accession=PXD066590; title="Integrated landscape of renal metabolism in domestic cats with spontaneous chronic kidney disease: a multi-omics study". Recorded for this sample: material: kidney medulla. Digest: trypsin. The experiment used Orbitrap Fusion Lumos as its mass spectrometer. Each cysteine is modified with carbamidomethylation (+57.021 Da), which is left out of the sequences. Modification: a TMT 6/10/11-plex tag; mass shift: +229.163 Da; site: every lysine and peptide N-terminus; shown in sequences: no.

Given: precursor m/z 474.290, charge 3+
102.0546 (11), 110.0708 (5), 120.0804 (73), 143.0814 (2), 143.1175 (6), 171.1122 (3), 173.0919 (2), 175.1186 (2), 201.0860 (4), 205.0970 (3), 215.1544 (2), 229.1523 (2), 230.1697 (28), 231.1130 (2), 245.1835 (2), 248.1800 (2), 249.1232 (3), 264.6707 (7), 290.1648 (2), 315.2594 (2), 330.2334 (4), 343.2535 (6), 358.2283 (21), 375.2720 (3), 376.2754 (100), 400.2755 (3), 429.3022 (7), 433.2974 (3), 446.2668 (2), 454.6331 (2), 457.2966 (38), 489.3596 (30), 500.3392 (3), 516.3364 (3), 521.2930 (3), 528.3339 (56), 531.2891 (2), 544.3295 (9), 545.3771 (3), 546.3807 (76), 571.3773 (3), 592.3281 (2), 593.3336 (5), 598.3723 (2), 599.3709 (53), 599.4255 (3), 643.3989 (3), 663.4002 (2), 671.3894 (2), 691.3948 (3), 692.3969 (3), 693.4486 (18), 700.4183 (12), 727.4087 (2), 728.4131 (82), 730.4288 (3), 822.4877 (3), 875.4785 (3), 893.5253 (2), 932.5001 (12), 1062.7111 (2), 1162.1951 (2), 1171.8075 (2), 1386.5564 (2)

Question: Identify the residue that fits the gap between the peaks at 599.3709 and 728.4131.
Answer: The residue matching the gap of 129.0422 is glutamate (E), residue mass 129.0426.

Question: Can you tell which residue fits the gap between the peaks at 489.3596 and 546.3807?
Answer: The step is 57.0211; glycine (G) has residue mass 57.0215 and matches it.

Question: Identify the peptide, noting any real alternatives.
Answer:
  QVAAEFGLK | confident

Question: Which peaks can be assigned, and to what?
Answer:
102.0546 imm(E)
120.0804 imm(F)
143.0814 internal AA
143.1175 internal VA-CO
171.1122 internal VA
173.0919 internal AE-CO
201.0860 internal AE
205.0970 internal FG
230.1697 tag ion
245.1835 y2++
330.2334 a1
358.2283 b1
376.2754 y1
429.3022 a2
457.2966 b2
489.3596 y2
500.3392 a3
528.3339 b3
546.3807 y3
571.3773 a4
599.3709 b4
693.4486 y4
700.4183 a5
728.4131 b5
822.4877 y5
875.4785 b6
893.5253 y6
932.5001 b7

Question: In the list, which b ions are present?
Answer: b1, b2, b3, b4, b5, b6 and b7.

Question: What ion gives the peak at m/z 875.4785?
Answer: Ion b6 is the peak at m/z 875.4785: the first 6 residues (QVAAEF), charge 1+.

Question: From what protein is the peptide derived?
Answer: Cystathionine gamma-lyase (CTH, A0ABI7Y2U1), residues 123 to 131.

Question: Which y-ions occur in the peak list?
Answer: y1, y2, y3, y4, y5 and y6.